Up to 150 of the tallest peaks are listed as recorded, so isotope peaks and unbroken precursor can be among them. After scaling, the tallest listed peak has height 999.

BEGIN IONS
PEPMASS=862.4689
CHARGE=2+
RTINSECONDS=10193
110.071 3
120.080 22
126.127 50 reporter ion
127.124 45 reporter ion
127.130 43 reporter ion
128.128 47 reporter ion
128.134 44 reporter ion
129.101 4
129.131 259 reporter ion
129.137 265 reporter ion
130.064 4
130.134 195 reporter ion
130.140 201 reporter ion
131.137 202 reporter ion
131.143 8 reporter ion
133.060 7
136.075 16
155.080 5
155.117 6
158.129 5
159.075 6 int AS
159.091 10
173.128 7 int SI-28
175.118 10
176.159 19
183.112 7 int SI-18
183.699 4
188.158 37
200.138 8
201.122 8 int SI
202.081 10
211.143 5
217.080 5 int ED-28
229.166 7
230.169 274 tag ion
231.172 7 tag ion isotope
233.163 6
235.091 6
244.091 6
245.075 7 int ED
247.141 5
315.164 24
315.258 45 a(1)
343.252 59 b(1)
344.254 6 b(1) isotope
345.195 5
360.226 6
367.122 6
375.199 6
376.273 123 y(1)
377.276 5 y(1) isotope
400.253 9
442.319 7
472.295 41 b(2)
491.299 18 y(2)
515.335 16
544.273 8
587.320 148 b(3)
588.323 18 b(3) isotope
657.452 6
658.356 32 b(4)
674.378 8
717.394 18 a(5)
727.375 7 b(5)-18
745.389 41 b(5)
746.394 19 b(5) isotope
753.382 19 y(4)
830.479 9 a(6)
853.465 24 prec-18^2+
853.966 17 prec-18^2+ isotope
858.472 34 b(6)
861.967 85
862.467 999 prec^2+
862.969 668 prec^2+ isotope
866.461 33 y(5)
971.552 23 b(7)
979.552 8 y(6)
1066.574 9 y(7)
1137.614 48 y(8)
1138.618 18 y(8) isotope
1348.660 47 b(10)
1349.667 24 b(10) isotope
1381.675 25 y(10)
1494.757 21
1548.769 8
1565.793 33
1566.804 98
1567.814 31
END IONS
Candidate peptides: {"(+229.16)-LEDASILC(+45.99)LDK(+229.16)": "99%"}
Mods: a TMT 6/10/11-plex tag on the N-terminus, methylthio (MMTS) blocking on C8 and a TMT 6/10/11-plex tag on K11
Chemical formula: C69[13C]8H132N14[15N]2O23S2
Theoretical neutral mass: 1722.9302 Da
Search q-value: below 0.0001
Neutral mass: 1722.923 Da
Order not shown by the fragments: C8-L9

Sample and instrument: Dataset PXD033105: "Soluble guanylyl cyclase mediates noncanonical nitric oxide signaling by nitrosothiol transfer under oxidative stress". Species listed for the study: Mus musculus and Rattus norvegicus. Proteins were subjected to digestion with trypsin. Instrument: Q Exactive HF.